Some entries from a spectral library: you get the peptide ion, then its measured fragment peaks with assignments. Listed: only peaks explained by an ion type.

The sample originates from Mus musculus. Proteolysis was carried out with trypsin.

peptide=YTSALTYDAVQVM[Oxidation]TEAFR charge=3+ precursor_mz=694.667
Masse 237.1231 Int. 1000 a2
Masse 136.0756 Int. 996 imm Y
Masse 265.1180 Int. 362 b2
Masse 120.0809 Int. 314 imm F
Masse 623.3142 Int. 286 y5
Masse 770.3491 Int. 279 y6
Masse 805.4243 Int. 278 y7-CH4SO
Masse 175.1191 Int. 276 y1
Masse 869.4201 Int. 272 y7
Masse 706.3507 Int. 257 y6-CH4SO
Masse 997.4773 Int. 249 y8
Masse 933.4765 Int. 240 y8-CH4SO
Masse 101.0713 Int. 201 imm Q
Masse 334.1388 Int. 151 b3-H2O
Masse 393.2243 Int. 145 y3
Masse 522.2652 Int. 125 y4
Masse 380.1448 Int. 117 int. TYD
Masse 215.1389 Int. 115 int. LT
Masse 350.1339 Int. 113 int. YDA
Masse 490.2385 Int. 104 y8-H2O++
Masse 619.3101 Int. 101 b6-H2O
Masse 247.1083 Int. 93 b2-H2O
Masse 980.4593 Int. 92 y8-NH3
Masse 915.4160 Int. 90 b8
Masse 228.1341 Int. 89 int. VQ
Masse 102.0553 Int. 88 imm E
Masse 518.2630 Int. 77 b5-H2O
Masse 373.2102 Int. 76 int. TSAL
Match probability: 99%

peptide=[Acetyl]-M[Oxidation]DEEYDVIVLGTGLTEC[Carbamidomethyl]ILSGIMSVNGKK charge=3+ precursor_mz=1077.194
Masse 190.0530 Int. 1000 b1
Masse 374.1191 Int. 835 int. DEE
Masse 245.0767 Int. 557 int. DE
Masse 563.1649 Int. 519 b4
Masse 983.5054 Int. 428 y19++ 13C
Masse 434.1216 Int. 370 b3
Masse 305.0801 Int. 292 b2
Masse 841.2547 Int. 272 b6
Masse 1021.5479 Int. 264 y10 13C
Masse 1020.5501 Int. 252 y10
Masse 940.3217 Int. 227 b7
Masse 332.2283 Int. 204 y3
Masse 933.5232 Int. 199 y9
Masse 983.0059 Int. 198 y19++
Masse 446.2708 Int. 160 y4
Masse 763.4100 Int. 148 y7
Masse 726.2235 Int. 147 b5
Masse 213.1588 Int. 121 int. VI
Masse 632.3686 Int. 109 y6
Masse 974.4986 Int. 108 y19-NH3++
Masse 545.1542 Int. 105 b4-H2O
Masse 328.1857 Int. 105 int. DVI
Masse 408.1395 Int. 104 int. EYD
Masse 356.1060 Int. 102 int. DEE-H2O
Masse 1636.8322 Int. 100 y15
Masse 217.0808 Int. 96 int. DE-CO
Masse 162.0576 Int. 96 a1
Masse 259.0904 Int. 91 int. EE
Masse 1080.5800 Int. 90 y21-NH3++
Masse 537.1819 Int. 88 int. DEEY
Masse 1053.4117 Int. 88 b8
Masse 427.2563 Int. 86 int. DVIV
Masse 129.1019 Int. 84 y1-H2O
Masse 491.2498 Int. 83 int. YDVI
Masse 1145.6252 Int. 80 y22++
Match probability: 99%